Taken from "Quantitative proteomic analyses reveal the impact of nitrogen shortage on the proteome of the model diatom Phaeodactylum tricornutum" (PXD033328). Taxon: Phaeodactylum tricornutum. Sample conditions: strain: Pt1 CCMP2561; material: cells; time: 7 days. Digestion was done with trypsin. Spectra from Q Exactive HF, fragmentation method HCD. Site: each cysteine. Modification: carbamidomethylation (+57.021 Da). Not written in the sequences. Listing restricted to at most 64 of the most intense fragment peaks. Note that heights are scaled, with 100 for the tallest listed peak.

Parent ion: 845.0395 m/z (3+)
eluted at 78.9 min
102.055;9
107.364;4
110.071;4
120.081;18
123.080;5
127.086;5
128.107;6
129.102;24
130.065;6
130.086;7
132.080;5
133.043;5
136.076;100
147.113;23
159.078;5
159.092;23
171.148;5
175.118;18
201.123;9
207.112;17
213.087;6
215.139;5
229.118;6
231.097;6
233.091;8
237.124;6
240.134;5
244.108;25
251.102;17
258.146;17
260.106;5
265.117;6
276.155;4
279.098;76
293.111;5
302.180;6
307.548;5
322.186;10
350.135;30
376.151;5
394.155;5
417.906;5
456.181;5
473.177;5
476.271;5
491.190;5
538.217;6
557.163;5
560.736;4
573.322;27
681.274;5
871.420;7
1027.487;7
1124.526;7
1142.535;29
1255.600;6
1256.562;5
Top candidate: YDAYGWETYEIDGHDLETVEK
Reliability: 0.90
PTMs: none | Formula: C114H157N25O41 | Error: -0.1 ppm | Explained intensity: 66% | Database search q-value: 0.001 | From protein: Transketolase (PTTT1_LOCUS46362, A0A8J9SVE5) | Residues: 224-244 | Species: Phaeodactylum tricornutum | Order not fixed by the main ion series: Y1-D2, Y4-E10, G13-E17, T18-V19
Ion assignments: 102.06: imm(E), 110.07: imm(H), 129.10: y1-H2O, 130.09: y1-NH3, 136.08: imm(Y), 147.11: y1, 159.09: imm(W), 201.12: TV internal, 213.09: ET-H2O internal, 229.12: ID internal, 231.10: ET internal, 237.12: TY-CO internal, 244.11: GW internal, 251.10: a2, 258.15: y2-H2O, 265.12: TY internal, 276.16: y2, 279.10: b2, 293.11: YE internal, 350.14: b3, 476.27: y4, 1027.49: y9, 1124.53: y10-H2O, 1142.54: y10, 1255.60: y11